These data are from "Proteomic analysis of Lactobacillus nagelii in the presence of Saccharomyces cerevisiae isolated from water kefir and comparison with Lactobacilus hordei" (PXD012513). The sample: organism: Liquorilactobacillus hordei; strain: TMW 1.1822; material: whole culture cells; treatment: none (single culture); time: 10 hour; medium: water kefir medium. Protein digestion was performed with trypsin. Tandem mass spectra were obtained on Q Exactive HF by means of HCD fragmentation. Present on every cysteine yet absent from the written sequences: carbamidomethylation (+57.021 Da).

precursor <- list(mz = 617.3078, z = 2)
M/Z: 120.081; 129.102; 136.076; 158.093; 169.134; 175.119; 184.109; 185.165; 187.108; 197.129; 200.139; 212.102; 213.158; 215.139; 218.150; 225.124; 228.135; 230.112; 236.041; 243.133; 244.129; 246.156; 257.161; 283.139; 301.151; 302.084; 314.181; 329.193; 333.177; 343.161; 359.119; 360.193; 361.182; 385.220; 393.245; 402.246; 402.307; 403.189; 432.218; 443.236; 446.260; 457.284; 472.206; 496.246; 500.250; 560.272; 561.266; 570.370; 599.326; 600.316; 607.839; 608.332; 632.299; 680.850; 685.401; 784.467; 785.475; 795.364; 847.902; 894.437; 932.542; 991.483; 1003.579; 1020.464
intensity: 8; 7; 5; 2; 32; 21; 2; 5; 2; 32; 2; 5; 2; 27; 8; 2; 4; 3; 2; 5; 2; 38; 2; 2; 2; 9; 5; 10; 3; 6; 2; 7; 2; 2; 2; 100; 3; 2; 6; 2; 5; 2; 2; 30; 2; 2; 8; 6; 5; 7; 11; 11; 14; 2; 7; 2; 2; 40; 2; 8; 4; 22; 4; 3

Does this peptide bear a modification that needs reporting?
No, none.

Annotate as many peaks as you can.
y1 +R = 175.119, y2 +A = 246.156, y3 +D = 361.182, y4 +A = 432.218, y5 +E = 561.266, y6 +A = 632.299, y7 +Y = 795.364, y8 +V = 894.437, y9 +P = 991.483, y9++ = 496.246, b2 +EI = 243.133, y1-NH3 = 158.093, b2-H2O = 225.124, a2 = 215.139, internal PVY = 360.193, internal PVYAE = 560.272, imm(Y) = 136.076

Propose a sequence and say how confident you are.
{"EIPVYAEADAR": "99%"}
Likely also present: QTAFVDLKPGR (2+, m/z 616.34): b2 = 230.112, b3 = 301.151, y3 = 329.193, y5 = 570.370, y6 = 685.401, y7 = 784.467